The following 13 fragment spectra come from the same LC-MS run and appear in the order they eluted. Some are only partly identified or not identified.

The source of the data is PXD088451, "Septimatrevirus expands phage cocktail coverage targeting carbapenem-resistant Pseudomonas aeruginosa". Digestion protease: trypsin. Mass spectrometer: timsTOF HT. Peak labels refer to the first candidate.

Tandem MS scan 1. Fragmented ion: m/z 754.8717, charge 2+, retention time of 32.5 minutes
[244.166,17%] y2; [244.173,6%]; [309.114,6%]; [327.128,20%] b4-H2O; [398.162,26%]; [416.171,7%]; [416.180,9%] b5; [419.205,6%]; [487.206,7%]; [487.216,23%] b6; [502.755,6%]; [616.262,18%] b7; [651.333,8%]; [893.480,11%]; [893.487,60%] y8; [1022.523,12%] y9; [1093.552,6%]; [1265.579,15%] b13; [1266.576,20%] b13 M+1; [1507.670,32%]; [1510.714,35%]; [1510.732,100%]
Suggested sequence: GASEAAEPPSRPDPK [90%]
Modified residues: none; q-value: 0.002; Source protein: Uncharacterized protein (A0A6M4B9T0); Protein positions: 554-568

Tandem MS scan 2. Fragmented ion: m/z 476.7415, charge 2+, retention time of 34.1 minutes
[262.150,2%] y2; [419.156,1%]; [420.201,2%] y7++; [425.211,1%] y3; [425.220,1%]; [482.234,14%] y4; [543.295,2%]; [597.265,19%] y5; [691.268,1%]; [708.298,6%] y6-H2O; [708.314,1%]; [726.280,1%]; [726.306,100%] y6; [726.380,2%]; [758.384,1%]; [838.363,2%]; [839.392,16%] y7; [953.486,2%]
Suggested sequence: LIEDGYSR [99%]
Modified residues: none; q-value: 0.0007

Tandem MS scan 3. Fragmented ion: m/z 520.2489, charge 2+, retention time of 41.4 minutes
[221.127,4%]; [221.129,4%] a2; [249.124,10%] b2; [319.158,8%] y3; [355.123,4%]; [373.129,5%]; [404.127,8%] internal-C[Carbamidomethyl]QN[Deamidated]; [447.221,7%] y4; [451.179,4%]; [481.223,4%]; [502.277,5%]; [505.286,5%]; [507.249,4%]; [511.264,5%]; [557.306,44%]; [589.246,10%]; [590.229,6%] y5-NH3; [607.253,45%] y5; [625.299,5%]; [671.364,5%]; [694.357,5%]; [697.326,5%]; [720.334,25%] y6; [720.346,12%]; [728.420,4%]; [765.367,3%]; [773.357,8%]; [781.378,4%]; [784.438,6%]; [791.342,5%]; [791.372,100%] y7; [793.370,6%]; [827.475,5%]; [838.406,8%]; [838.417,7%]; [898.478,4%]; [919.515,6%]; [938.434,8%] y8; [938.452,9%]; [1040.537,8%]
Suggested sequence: TFAIC[Carbamidomethyl]QN[Deamidated]GK [95%]
Modified residues: carbamidomethylation on C5 and deamidation on N7; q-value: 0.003

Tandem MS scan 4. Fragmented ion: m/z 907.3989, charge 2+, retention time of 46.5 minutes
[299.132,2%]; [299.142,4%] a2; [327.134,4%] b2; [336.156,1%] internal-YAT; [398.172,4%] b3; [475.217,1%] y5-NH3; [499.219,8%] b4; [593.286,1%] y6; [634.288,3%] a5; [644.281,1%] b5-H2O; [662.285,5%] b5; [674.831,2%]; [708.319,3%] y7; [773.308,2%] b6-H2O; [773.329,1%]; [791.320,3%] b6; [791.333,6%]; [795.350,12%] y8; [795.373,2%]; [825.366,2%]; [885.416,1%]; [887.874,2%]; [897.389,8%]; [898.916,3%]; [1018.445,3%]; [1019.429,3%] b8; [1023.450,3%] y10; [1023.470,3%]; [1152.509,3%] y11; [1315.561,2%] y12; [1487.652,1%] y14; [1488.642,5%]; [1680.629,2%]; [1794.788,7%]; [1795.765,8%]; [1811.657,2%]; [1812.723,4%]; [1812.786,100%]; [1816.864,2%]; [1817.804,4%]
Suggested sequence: YYATYEN[Deamidated]ISDTSSGNK [95%]
Modified residues: deamidation on N7; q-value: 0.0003

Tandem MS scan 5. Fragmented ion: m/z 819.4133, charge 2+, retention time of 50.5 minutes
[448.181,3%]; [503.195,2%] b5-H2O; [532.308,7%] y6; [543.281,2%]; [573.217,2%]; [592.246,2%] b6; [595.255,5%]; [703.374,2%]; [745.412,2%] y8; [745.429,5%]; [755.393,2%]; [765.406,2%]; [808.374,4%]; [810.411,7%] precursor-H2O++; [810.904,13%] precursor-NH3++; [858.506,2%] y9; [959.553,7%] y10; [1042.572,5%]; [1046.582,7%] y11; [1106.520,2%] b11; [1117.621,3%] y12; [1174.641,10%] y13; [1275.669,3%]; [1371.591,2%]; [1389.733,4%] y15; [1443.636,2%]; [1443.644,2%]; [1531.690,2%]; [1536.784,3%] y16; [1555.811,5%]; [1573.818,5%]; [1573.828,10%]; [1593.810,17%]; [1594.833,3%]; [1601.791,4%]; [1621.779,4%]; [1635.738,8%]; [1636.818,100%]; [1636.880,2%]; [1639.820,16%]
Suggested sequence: TM[Oxidation]NTGASTINVSGLGAK [99%]
Modified residues: oxidation on M2; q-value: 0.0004; Source protein: Tail fiber protein (A0A6M4B7C7); Protein positions: 304-320

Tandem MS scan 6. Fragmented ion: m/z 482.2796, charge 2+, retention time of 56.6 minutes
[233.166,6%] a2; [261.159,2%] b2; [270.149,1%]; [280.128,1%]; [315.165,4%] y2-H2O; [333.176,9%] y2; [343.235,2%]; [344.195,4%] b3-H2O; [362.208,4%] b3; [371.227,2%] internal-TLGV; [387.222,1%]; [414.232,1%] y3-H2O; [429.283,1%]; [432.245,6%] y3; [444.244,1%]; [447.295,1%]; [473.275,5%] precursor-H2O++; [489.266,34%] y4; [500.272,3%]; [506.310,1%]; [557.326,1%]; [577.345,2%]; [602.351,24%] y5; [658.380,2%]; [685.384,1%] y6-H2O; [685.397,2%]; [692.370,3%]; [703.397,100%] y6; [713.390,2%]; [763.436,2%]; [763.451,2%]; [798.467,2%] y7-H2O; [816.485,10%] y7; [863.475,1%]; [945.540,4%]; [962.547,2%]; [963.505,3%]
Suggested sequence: FITLGVE[Carbamidomethyl]K [40%] / FITLGVEK[Carbamidomethyl] [35%] / another sequence or form [25%]
Localization is not certain.

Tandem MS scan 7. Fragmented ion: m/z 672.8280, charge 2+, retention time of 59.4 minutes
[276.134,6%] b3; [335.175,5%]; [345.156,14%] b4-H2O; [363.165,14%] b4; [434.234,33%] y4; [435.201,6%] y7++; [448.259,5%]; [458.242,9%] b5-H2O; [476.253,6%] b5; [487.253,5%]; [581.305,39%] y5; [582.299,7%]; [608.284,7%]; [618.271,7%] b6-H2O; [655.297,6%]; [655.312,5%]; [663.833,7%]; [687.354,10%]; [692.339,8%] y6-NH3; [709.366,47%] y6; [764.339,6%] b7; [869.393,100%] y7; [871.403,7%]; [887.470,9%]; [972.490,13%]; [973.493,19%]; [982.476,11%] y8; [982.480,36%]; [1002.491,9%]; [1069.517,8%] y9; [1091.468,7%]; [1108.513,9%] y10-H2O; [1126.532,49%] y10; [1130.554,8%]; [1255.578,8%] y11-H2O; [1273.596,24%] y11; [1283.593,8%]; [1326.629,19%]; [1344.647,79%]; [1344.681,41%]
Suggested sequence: AFGSIC[Carbamidomethyl]QFTASR [99%]
Modified residues: carbamidomethylation on C6; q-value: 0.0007; Source protein: Tail fiber protein (A0A6M4B9N9); Protein positions: 6-17

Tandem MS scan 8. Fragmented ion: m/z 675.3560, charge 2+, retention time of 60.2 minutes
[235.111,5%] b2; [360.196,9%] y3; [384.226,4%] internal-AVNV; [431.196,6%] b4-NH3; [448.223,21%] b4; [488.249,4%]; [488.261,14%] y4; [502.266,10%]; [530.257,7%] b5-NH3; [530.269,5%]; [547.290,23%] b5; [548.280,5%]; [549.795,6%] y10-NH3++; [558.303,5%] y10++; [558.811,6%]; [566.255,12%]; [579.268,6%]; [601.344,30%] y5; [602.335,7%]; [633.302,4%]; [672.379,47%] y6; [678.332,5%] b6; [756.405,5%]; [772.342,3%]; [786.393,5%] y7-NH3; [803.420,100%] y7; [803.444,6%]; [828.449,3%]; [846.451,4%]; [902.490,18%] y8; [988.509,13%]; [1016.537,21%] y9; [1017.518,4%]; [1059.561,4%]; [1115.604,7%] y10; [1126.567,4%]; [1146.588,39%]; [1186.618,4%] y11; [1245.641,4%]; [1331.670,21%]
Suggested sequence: YAVNVMALQQGR [99%]
Modified residues: none; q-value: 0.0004; Source protein: Tail fiber protein (A0A6M4B7C7); Protein positions: 256-267

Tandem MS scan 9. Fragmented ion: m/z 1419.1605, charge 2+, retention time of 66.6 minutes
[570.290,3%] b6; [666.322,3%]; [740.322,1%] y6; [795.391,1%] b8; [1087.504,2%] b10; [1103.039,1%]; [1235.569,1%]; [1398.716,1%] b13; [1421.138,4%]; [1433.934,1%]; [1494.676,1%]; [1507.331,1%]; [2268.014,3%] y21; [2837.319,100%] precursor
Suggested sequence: LNAAAEPQYEVLVAN[Deamidated]GAANAEYGETDR [40%] / LNAAAEPQYEVLVANGAAN[Deamidated]AEYGETDR [10%] / another sequence or form [50%]
Localization is not certain.

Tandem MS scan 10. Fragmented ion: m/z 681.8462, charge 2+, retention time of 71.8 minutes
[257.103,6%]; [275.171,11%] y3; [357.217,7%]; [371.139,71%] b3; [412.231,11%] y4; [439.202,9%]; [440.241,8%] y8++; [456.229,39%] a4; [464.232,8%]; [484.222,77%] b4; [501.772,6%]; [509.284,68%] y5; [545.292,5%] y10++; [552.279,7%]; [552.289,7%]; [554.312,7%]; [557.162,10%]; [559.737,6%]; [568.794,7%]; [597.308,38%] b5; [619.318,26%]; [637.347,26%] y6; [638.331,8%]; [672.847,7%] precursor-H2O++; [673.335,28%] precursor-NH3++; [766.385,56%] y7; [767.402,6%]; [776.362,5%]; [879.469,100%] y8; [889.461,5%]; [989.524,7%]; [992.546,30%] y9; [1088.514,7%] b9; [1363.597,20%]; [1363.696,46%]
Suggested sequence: C[Carbamidomethyl]IN[Ammonia-loss]LLEQPHAGK [75%] / another sequence or form [25%]

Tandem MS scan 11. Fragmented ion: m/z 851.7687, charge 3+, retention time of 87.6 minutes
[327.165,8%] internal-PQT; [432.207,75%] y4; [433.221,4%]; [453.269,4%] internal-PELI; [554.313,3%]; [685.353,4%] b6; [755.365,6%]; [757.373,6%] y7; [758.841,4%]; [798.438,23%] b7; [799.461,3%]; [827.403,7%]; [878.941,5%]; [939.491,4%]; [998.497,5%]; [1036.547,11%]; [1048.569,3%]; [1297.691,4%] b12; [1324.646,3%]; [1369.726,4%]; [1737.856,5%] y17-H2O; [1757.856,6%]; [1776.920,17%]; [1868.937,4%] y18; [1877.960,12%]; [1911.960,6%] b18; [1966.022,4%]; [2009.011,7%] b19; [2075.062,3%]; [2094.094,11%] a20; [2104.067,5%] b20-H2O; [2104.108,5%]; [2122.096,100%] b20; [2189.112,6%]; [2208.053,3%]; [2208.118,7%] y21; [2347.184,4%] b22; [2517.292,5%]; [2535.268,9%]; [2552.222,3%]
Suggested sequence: MITPELIPSPFAAQGDKDPIPQTS [90%]
Modified residues: none; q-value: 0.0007; Source protein: Tail fiber protein (A0AB39AI84); Protein positions: 1-24

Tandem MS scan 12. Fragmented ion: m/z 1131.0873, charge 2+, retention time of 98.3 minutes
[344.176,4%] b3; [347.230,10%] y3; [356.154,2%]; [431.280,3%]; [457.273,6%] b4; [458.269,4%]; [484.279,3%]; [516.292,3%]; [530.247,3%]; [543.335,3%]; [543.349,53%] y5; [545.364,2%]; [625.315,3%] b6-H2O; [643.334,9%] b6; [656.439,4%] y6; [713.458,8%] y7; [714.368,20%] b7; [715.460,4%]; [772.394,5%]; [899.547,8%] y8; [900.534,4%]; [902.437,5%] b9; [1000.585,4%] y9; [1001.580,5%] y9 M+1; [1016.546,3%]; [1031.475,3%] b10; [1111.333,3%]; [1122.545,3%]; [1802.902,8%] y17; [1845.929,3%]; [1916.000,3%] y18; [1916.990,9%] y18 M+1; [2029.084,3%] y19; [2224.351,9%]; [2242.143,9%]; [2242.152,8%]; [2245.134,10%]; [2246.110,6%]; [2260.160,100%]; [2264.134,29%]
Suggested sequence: TEILGEAGMEDLTWGLPVSLK at M+2 [99%]
Modified residues: none; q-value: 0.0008

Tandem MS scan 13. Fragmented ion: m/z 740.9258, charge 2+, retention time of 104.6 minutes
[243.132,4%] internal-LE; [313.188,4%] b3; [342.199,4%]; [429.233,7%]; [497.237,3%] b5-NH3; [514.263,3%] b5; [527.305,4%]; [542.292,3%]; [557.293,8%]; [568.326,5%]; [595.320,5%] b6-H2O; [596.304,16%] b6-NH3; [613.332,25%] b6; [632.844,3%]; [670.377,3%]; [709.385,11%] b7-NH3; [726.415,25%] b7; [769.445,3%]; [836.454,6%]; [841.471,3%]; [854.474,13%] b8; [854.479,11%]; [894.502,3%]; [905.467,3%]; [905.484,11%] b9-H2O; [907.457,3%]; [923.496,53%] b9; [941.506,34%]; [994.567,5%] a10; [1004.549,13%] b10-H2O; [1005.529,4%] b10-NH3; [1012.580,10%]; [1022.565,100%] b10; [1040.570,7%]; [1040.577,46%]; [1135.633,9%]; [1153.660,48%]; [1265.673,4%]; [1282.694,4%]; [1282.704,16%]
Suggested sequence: QAISNVIQS[Dehydrated]VLEVV [75%] / QAISNVIQSVLE[Dehydrated]VV [5%] / another sequence or form [20%]
Localization is not certain.
Source protein: Uncharacterized protein (A0A6M4B9V7); Protein positions: 154-167